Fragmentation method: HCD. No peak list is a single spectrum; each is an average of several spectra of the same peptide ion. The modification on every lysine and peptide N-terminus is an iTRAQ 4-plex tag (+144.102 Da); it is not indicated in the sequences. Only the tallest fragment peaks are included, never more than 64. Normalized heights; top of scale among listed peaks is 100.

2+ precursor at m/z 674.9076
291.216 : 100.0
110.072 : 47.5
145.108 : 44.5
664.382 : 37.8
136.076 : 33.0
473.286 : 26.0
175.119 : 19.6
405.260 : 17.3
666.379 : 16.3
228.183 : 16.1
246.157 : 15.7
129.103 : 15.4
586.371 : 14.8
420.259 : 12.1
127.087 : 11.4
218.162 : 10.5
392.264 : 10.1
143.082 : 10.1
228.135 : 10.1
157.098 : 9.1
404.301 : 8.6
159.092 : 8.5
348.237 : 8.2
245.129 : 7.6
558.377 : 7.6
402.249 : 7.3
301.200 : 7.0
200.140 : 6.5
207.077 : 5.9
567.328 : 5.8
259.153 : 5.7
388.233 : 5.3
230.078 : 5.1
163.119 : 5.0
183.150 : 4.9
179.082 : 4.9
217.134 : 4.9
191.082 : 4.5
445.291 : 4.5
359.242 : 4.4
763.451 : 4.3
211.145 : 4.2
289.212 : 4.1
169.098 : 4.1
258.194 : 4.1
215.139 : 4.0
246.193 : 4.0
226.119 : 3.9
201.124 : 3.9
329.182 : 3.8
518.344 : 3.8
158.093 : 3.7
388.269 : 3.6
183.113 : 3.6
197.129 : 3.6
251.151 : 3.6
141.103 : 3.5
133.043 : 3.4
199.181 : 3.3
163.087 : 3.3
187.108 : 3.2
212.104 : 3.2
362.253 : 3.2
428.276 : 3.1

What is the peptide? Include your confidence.
TINLVPFEK
ID confidence: 99%

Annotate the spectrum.
291.216: y1, 420.259: y2, 567.328: y3, 664.382: y4, 763.451: y5, 246.157: b1, 359.242: b2, 473.286: b3, 586.371: b4, 402.249: y2-H2O, 218.162: a1, 445.291: a3, 558.377: a4, 145.108: whole tag